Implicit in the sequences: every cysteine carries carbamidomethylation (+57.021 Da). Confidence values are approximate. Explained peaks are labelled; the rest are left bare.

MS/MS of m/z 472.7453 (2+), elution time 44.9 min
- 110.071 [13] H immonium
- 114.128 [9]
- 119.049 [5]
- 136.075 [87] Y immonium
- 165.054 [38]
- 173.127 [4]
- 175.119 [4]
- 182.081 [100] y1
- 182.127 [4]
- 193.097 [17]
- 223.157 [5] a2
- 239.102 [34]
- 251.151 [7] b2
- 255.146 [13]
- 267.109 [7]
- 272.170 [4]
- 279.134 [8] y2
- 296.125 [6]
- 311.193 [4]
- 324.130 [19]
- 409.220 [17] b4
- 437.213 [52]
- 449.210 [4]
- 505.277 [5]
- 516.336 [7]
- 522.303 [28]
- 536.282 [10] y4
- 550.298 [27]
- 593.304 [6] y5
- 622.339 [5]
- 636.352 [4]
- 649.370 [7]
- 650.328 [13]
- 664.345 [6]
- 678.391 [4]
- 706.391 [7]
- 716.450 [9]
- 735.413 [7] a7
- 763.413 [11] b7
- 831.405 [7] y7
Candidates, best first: {"IHTGEKPY": 0.50, "LHTGEKPY": 0.50}
Precursor neutral mass: 943.476 Da

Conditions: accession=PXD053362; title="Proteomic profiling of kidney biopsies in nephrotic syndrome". The sample material stems from Homo sapiens. Experimental condition: material: laser-microdissected kidney biopsy tissue (FFPE); clinical group: idiopathic nephrotic syndrome. Peptides were generated by digestion with trypsin. The instrument in this experiment was Orbitrap Exploris 480; ions were fragmented by HCD.